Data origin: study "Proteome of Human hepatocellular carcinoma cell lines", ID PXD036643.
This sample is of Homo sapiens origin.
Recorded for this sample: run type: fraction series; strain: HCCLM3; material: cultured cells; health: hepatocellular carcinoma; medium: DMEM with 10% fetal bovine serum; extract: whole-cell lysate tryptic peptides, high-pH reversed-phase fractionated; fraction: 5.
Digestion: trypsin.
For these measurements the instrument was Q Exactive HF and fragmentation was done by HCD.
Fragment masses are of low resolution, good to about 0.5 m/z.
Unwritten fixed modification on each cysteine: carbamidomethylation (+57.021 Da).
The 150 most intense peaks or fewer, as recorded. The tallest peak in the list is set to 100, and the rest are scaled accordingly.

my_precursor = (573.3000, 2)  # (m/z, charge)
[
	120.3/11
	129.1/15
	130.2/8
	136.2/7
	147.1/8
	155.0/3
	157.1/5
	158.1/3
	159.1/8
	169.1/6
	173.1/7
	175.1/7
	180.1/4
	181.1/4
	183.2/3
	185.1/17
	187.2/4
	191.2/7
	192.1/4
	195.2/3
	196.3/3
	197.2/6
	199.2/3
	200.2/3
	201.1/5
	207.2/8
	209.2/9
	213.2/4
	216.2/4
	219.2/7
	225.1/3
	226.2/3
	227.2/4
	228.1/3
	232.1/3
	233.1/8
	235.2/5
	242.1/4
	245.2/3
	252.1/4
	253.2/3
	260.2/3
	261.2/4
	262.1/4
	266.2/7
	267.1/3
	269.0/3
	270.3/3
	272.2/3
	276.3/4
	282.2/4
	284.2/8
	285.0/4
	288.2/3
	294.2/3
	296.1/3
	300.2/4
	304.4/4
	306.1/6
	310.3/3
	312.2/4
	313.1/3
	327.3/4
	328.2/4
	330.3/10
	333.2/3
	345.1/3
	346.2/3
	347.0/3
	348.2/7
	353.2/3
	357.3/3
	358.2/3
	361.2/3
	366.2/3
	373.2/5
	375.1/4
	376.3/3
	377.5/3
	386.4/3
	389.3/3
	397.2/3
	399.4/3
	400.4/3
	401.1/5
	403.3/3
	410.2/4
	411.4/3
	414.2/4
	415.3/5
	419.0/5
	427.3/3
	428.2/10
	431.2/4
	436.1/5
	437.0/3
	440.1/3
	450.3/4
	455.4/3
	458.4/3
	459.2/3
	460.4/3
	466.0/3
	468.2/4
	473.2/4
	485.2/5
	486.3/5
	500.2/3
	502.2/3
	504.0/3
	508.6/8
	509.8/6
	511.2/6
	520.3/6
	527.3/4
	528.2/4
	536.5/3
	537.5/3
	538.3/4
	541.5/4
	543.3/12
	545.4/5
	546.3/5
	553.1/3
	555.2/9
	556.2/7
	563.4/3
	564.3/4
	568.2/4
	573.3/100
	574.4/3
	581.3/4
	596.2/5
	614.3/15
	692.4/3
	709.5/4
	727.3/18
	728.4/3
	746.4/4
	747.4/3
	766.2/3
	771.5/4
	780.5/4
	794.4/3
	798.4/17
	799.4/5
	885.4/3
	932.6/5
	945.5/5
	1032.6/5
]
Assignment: LSFALADGSHK
Match confidence: 0.99
Formula: C51H80N14O16
Calculated monoisotopic mass: 1144.5877 Da
Share of listed intensity explained: 23%
Bonds covered: 9 of 10
Species: Homo sapiens
Precursor neutral mass: 1144.585 Da
Specificity: one end was not made by the enzyme
Peak annotations: 147.1 y1, 284.2 y2, 428.2 y4, 543.3 y5, 614.3 y6, 727.3 y7, 798.4 y8, 945.5 y9, 1032.6 y10, 201.1 b2, 348.2 b3, 129.1 y1-18, 266.2 y2-18, 353.2 y3-18, 410.2 y4-18, 183.2 b2-18, 330.3 b3-18, 173.1 a2, 564.3 parent-18(2+), 120.3 imm F, 728.4 y7+i, 799.4 y8+i